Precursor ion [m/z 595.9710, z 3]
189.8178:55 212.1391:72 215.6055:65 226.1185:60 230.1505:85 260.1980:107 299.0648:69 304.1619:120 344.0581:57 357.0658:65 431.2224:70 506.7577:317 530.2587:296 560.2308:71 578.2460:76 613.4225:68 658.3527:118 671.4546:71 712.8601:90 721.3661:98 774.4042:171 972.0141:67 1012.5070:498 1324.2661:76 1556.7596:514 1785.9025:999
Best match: TKDQSTLPQEKPEER - fairly high, 90%
Calculated monoisotopic mass: 1784.8905 Da
Explained intensity: 79%
Protein match: 60S ribosome subunit biogenesis protein NOP8 (NOP8, Q08287)
Organism: Saccharomyces cerevisiae
Residues whose order the peaks leave open: T1-K2, Q4-L7, P8-E10, P12-E13, E14-R15
Identified fragments:
  304.1619 y2
  530.2587 y4
  658.3527 y5
  1012.5070 y8
  506.7577 y8++
  721.3661 y12++
  1556.7596 y13
  230.1505 b2
  774.4042 b7
  712.8601 y12-NH3++
  212.1391 b2-H2O
  1785.9025 parent
  226.1185 int PQ

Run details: Sample origin: Saccharomyces cerevisiae. Sample conditions: material: affinity pull-down eluate. Digest: trypsin. Data acquired on Orbitrap Fusion Lumos. Fragments with a clear isotope pattern were recalculated as singly charged ions.